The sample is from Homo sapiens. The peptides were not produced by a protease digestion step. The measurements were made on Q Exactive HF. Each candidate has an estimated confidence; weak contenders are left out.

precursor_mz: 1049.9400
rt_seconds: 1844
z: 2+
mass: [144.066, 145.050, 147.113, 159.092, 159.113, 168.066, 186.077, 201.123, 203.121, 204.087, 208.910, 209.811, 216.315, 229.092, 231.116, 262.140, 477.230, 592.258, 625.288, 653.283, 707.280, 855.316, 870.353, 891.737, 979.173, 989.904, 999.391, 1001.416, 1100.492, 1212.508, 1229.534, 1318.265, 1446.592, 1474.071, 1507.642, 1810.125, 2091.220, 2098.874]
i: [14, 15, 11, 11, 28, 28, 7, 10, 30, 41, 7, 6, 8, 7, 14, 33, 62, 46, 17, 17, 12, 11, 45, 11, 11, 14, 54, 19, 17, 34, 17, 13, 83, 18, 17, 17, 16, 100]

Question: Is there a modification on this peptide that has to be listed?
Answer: No, there is none to report.

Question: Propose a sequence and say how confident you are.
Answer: MVNNGHSFNVEYDDSQDK
Estimated confidence: near certain, 99%

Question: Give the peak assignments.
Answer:
- y1, 147.113
- a2, 203.121
- internal-NN, 229.092
- b2, 231.116
- y2, 262.140
- y4, 477.230
- y5, 592.258
- a6, 625.288
- b6, 653.283
- y6, 707.280
- y7, 870.353
- y8, 999.391
- b9, 1001.416
- b10, 1100.492
- y10, 1212.508
- b11, 1229.534
- y12, 1446.592
- b13, 1507.642
- precursor, 2098.874